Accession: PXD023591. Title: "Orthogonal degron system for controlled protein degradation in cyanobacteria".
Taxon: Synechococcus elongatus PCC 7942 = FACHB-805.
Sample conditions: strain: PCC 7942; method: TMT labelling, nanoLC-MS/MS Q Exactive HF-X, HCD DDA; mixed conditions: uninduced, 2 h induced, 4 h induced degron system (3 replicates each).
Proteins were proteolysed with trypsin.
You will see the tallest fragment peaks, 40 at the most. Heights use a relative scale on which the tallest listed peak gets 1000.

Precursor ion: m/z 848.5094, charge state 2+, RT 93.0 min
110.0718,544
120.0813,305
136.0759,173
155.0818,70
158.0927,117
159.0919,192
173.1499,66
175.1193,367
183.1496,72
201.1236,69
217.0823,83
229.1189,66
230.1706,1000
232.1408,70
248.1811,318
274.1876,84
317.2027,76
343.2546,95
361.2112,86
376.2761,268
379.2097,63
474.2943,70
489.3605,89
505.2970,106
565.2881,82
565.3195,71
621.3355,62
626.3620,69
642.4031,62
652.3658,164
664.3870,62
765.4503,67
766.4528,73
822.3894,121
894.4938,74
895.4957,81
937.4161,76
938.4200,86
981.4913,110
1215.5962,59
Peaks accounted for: [(376.28, "y1+"), (489.36, "y2+"), (317.20, "b1+"), (565.32, "b3+"), (664.39, "b4+"), (981.49, "b7+"), (120.08, "imm. F"), (230.17, "whole tag")]
Match: [TMT6plex]-SFTVMADLILK[TMT6plex]
Est. probability: 99%
Also possible: none close
Chemical formula: C73[13C]8H136N14[15N]2O20S
Monoisotopic mass: 1695.0047 Da
Precursor error: -0.2 ppm
Cleavages seen: 6 of 10
Source protein: Photosystem I assembly protein Ycf3 (ycf3, Q31KR8)
Position in protein: 14-24
Taxon: Synechococcus elongatus
Residues the ladder does not order: F2-T3, M5-D7
Apparently also in the isolation window: [TMT6plex]-GFAFIEM[Oxidation]EEDAHEDAAISELDGAEWFGR [z=4] - y1+ 175.12, y2+ 232.14, y3+ 379.21, b3+ 505.30, y4+ 565.29, b4+ 652.37, b5+ 765.45, y7+ 822.39, b6+ 894.49, y8+ 937.42